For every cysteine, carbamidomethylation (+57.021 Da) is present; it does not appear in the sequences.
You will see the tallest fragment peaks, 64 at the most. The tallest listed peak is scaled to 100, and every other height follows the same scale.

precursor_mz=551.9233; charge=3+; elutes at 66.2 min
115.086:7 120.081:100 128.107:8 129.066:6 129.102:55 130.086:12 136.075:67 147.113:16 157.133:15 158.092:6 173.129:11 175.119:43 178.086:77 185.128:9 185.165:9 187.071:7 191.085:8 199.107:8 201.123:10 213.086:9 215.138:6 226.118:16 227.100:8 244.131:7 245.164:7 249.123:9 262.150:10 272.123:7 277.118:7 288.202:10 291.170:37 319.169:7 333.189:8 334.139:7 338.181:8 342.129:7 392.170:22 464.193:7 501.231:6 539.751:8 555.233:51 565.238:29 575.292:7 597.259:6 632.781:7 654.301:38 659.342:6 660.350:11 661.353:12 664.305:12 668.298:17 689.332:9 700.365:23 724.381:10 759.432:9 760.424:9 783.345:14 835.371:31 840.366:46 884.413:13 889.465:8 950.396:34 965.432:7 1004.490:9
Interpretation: (ac)-YLAADKDGNVTCER (confidence 85%)
Theoretical neutral mass: 1652.7464 Da
Bonds covered: 10 of 13
Neutral mass: 1652.748 Da
Matched peaks: immonium Y at 136.075 | y1-17 at 158.092 | y1 at 175.119 | a1 at 178.086 | a2 at 291.170 | b2 at 319.169 | y3 at 464.193 | y9^2+ at 539.751 | y4 at 565.238 | y10^2+ at 597.259 | y11^2+ at 632.781 | y5 at 664.305 | y12^2+ at 668.298 | y7 at 835.371 | y8 at 950.396

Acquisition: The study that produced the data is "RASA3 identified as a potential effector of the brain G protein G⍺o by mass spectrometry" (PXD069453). Biological source: Mus musculus. Enzyme used for proteolysis: trypsin. Fragment spectra were generated by HCD and measured on Q Exactive Plus.